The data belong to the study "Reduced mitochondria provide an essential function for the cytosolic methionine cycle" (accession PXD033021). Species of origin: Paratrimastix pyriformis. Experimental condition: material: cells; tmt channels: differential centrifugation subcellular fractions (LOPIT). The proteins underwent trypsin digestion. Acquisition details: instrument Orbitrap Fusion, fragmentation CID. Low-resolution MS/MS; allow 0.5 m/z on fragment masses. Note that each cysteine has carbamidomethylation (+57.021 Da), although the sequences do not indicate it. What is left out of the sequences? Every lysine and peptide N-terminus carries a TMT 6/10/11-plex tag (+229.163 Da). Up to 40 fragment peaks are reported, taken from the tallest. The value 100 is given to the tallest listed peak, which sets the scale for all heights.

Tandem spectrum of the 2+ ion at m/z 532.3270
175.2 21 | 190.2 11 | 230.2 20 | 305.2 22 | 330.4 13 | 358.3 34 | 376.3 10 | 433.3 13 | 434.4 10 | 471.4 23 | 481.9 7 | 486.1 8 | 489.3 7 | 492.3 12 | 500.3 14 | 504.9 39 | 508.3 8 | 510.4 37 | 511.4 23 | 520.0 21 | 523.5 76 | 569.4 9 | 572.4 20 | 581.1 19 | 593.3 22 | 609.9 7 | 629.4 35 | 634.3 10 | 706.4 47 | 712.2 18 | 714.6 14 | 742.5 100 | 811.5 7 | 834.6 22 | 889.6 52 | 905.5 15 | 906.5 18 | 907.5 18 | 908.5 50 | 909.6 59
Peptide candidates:
- QLTGLFR (0.99)
Modified residues: only the fixed ones
Chemical formula: C46[13C]4H83N12[15N]O12
Monoisotopic mass: 1062.6389 Da
Mass error: +0.5 ppm
Bond coverage: 6 of 6
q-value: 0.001
Residues whose order the peaks leave open: none
Matched peaks:
y1	175.2
y2-NH3	305.2
a1	330.4
b1	358.3
b2	471.4
y4	492.3
precursor-H2O²⁺	523.5
b3	572.4
y5	593.3
b4	629.4
y6	706.4
b5	742.5
b6	889.6